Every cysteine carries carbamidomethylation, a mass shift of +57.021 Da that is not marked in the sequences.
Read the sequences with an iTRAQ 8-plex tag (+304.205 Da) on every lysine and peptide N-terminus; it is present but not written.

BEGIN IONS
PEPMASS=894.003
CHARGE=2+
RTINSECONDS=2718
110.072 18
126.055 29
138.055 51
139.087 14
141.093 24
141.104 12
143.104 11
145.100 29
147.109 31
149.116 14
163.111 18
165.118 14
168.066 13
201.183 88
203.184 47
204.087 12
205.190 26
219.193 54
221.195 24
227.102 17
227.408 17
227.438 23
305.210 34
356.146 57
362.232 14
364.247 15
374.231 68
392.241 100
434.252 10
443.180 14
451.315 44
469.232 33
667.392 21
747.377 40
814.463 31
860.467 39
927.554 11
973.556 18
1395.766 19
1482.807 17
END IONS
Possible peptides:
  SPEEIIFSEK 99%
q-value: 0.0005
Taxon: Capra hircus
Precursor neutral mass: 1785.991 Da
Order not fixed by the main ion series: P2-E4, S8-E9
Fragment annotation: int(PEE) at 356.15, a1 at 364.25, b1 at 392.24, y1 at 451.32, int(PEEI) at 469.23, y3 at 667.39, b4 at 747.38, y4 at 814.46, b5 at 860.47, y5 at 927.55, b6 at 973.56, y9 at 1395.77

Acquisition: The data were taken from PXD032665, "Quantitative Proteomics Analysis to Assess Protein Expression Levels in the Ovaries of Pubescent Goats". Material from Capra hircus was analysed. Recorded for this sample: strain: Anhui white goat; material: ovary; itraq mix: prepubertal and pubertal ovaries. The enzyme used for digestion was trypsin. The data come from Q Exactive HF.